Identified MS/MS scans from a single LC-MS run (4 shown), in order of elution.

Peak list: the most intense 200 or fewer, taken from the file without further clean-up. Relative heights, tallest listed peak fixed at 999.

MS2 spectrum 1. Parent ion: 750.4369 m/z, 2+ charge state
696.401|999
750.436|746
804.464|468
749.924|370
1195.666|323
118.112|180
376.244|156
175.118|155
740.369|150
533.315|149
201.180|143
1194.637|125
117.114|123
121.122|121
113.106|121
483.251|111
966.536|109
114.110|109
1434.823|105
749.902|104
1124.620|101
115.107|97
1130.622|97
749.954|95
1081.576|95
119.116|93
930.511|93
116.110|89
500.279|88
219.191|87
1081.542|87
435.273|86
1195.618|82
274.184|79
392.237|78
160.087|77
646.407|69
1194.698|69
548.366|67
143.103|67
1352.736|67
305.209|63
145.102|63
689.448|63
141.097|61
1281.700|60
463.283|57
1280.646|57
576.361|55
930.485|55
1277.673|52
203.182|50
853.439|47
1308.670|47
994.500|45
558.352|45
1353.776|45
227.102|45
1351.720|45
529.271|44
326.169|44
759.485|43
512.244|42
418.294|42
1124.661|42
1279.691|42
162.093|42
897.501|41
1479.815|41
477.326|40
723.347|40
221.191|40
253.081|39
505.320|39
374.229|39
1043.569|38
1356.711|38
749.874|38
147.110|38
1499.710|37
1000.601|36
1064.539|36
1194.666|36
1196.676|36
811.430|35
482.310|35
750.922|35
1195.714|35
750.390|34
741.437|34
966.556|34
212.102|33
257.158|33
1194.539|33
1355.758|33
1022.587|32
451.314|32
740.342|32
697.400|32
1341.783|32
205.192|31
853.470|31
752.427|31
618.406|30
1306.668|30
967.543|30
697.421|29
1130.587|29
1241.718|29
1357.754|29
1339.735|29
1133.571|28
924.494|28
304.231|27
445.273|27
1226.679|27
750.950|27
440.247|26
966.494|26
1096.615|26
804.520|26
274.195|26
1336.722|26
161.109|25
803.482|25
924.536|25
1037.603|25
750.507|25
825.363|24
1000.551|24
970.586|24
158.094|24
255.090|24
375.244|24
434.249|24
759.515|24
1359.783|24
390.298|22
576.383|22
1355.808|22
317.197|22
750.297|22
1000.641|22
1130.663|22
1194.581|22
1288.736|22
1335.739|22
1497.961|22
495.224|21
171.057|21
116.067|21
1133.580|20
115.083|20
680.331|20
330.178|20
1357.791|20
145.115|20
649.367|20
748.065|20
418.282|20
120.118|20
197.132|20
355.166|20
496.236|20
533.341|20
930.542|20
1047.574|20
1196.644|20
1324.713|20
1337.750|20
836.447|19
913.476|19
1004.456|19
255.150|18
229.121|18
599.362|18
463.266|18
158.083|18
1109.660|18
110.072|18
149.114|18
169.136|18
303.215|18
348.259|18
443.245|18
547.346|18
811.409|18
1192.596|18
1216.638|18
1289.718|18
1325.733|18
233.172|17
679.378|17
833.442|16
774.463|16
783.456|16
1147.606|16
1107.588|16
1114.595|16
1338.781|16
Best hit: [+304.2054]-ASLLDPVPEVR
Match probability: 0.99
What each peak is: 113.106 -> reporter; 114.110 -> reporter; 115.107 -> reporter; 116.110 -> reporter; 117.114 -> reporter; 118.112 -> reporter; 119.116 -> reporter; 120.118 -> reporter; 121.122 -> reporter; 158.094 -> y1-17; 175.118 -> y1; 257.158 -> y2-17; 274.184 -> y2; 305.209 -> intact tag; 326.169 -> internal LDP; 348.259 -> a1; 376.244 -> b1; 445.273 -> b2-18; 463.283 -> b2; 483.251 -> y4-17; 500.279 -> y4; 548.366 -> a3; 558.352 -> b3-18; 576.361 -> b3; 679.378 -> y6-17; 689.448 -> b4; 696.401 -> y6; 697.400 -> y6 isotope; 741.437 -> precursor-18^2+; 750.436 -> precursor^2+; 804.464 -> b5; 811.430 -> y7; 924.494 -> y8; 1000.601 -> b7; 1037.603 -> y9; 1107.588 -> y10-17; 1124.620 -> y10; 1226.679 -> b9; 1325.733 -> b10

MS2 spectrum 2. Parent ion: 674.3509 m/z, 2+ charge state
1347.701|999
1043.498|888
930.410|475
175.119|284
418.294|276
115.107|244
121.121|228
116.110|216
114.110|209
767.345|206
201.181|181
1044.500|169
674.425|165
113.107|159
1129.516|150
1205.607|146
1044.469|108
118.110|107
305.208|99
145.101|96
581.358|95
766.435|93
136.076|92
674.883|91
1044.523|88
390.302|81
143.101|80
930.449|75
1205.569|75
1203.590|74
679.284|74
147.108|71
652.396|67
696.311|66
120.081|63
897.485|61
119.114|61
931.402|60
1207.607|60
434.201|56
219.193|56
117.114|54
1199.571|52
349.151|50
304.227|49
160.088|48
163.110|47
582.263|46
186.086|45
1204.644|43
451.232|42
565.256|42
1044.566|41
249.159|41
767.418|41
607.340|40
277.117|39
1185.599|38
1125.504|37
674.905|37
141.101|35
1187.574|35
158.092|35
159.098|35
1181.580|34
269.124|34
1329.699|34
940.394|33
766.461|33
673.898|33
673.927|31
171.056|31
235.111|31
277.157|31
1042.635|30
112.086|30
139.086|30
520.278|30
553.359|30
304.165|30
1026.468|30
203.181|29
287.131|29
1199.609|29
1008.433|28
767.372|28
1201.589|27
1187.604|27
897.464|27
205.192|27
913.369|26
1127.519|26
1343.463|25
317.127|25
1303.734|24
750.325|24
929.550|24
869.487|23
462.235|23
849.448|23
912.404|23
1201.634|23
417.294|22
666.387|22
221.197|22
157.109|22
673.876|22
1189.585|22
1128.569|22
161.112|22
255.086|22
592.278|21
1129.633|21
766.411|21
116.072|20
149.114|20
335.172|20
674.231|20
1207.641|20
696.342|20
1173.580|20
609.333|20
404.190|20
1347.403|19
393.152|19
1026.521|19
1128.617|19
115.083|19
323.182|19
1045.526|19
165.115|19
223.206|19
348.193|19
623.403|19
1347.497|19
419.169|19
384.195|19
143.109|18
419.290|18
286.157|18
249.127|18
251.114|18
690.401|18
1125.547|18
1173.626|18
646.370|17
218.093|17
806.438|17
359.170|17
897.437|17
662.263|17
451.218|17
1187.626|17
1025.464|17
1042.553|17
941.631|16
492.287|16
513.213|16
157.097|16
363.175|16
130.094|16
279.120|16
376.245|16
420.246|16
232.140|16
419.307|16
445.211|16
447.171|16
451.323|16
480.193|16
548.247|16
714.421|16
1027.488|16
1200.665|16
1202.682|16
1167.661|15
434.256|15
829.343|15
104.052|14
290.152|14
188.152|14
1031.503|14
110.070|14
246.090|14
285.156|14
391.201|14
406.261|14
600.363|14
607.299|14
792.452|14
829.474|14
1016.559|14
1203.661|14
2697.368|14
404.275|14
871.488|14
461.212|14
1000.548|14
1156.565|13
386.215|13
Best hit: [+304.2054]-LYANMFER
Match probability: 0.99
What each peak is: 104.052 -> Imm-M; 112.086 -> Imm-R-17; 113.107 -> reporter; 114.110 -> reporter; 115.107 -> reporter; 116.110 -> reporter; 117.114 -> reporter; 118.110 -> reporter; 119.114 -> reporter; 121.121 -> reporter; 136.076 -> Imm-Y; 157.109 -> y1-18; 158.092 -> y1-17; 175.119 -> y1; 287.131 -> y2-17; 304.165 -> y2; 317.127 -> internal ANM; 349.151 -> internal YAN; 390.302 -> a1; 418.294 -> b1; 434.201 -> y3-17; 451.232 -> y3; 480.193 -> internal YANM; 553.359 -> a2; 581.358 -> b2; 582.263 -> y4; 652.396 -> b3; 679.284 -> y5-17; 696.311 -> y5; 750.325 -> y6-17; 766.435 -> b4; 767.345 -> y6; 869.487 -> a5; 897.485 -> b5; 912.404 -> y7-18; 913.369 -> y7-17; 930.410 -> y7; 1026.521 -> b6-18; 1044.566 -> b6; 1156.565 -> b7-17; 1173.580 -> b7; 1347.701 -> precursor

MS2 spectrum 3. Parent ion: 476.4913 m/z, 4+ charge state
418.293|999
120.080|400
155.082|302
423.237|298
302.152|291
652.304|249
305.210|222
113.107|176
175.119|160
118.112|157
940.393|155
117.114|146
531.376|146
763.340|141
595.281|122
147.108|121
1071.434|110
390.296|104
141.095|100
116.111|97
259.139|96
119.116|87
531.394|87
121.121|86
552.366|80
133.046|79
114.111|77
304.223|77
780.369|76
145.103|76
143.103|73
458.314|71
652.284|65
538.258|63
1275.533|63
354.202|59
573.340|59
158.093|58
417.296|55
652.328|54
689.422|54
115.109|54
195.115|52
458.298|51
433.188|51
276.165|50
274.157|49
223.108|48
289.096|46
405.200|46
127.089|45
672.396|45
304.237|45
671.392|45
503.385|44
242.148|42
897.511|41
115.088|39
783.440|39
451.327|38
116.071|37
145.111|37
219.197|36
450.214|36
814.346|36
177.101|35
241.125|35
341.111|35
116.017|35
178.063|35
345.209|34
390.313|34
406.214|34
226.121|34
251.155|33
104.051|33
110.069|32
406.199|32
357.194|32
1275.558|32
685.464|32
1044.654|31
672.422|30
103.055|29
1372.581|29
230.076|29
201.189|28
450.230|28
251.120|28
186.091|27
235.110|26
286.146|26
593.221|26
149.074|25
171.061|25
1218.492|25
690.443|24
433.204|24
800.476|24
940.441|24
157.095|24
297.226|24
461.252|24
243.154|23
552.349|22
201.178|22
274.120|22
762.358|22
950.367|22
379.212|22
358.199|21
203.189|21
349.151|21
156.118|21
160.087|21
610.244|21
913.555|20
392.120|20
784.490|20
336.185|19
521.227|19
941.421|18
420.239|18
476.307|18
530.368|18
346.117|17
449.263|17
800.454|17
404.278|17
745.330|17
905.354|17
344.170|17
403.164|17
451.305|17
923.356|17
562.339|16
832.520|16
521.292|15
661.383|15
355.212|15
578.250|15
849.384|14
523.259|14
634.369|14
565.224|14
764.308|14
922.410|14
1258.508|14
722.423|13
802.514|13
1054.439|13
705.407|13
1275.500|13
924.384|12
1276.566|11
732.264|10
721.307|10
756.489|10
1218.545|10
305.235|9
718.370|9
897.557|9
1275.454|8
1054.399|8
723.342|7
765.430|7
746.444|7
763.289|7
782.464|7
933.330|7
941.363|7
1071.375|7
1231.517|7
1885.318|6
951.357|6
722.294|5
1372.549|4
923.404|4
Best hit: [+304.2054]-IIPGFMC[+57.0215]QGGDFTR
Match probability: 0.99
What each peak is: 104.051 -> Imm-M; 113.107 -> reporter; 114.111 -> reporter; 115.109 -> reporter; 116.111 -> reporter; 117.114 -> reporter; 118.112 -> reporter; 119.116 -> reporter; 121.121 -> reporter; 155.082 -> internal PG; 158.093 -> y1-17; 175.119 -> y1; 230.076 -> internal GGD; 259.139 -> y2-17; 276.165 -> y2; 289.096 -> internal C[+57.0215]Q; 302.152 -> internal PGF; 305.210 -> intact tag; 346.117 -> internal C[+57.0215]QG; 390.296 -> a1; 406.214 -> y3-17; 418.293 -> b1; 423.237 -> y3; 433.188 -> internal PGFM; 503.385 -> a2; 521.227 -> y4-17; 531.376 -> b2; 538.258 -> y4; 578.250 -> y5-17; 593.221 -> internal PGFMC[+57.0215]; 595.281 -> y5; 652.304 -> y6; 685.464 -> b4; 762.358 -> y7-18; 763.340 -> y7-17; 780.369 -> y7; 832.520 -> b5; 923.356 -> y8-17; 940.393 -> y8; 1054.399 -> y9-17; 1071.434 -> y9; 1218.492 -> y10; 1258.508 -> y11-17; 1275.533 -> y11; 1372.581 -> y12

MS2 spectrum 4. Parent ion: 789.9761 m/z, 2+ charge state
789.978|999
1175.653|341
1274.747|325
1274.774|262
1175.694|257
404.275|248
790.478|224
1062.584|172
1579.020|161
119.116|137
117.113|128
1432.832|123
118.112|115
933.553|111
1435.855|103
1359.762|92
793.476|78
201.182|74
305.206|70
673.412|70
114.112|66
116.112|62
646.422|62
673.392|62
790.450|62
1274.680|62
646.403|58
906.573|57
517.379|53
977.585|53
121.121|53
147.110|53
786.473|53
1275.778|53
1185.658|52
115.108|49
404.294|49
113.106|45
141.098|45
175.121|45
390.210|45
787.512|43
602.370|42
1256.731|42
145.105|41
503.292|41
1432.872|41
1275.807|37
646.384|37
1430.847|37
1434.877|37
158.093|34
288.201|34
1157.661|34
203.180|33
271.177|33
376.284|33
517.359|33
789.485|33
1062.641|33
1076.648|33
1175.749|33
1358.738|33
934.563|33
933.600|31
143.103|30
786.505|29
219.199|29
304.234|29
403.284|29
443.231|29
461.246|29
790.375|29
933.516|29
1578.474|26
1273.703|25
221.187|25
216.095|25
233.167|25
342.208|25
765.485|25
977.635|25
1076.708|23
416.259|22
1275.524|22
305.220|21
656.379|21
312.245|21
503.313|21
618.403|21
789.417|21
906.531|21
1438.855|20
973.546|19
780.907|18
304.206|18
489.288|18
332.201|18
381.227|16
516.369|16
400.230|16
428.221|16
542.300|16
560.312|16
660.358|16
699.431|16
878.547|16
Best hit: [+304.2054]-VLEFIAVSQLR
Match probability: 0.99
What each peak is: 113.106 -> reporter; 114.112 -> reporter; 115.108 -> reporter; 116.112 -> reporter; 117.113 -> reporter; 118.112 -> reporter; 119.116 -> reporter; 121.121 -> reporter; 158.093 -> y1-17; 175.121 -> y1; 271.177 -> y2-17; 288.201 -> y2; 376.284 -> a1; 404.275 -> b1; 416.259 -> y3; 503.292 -> y4; 517.359 -> b2; 602.370 -> y5; 618.403 -> a3; 646.403 -> b3; 656.379 -> y6-17; 673.392 -> y6; 786.473 -> y7; 789.978 -> precursor^2+; 790.478 -> precursor^2+ isotope; 793.476 -> b4; 906.573 -> b5; 933.553 -> y8; 934.563 -> y8 isotope; 977.585 -> b6; 1062.584 -> y9; 1076.648 -> b7; 1157.661 -> y10-18; 1175.694 -> y10; 1274.747 -> b9-17

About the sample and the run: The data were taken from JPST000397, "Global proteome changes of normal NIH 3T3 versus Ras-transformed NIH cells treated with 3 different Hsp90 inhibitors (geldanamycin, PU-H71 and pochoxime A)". The biological material was derived from Mus musculus. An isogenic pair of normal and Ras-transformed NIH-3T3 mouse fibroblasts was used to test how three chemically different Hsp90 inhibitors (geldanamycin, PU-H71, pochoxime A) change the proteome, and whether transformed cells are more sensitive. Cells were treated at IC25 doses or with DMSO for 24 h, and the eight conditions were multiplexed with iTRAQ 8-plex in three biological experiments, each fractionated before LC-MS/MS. Sample conditions: material: cultured fibroblast cells; time: 24 h treatment; medium: DMEM with 10% fetal bovine serum; mixed in run: normal NIH-3T3 and Ras-transformed NIH-3T3 cells treated with vehicle (DMSO), geldanamycin, PU-H71 or pochoxime A. Enzyme used for proteolysis: trypsin. The mass spectrometer used for acquisition was TripleTOF 5600.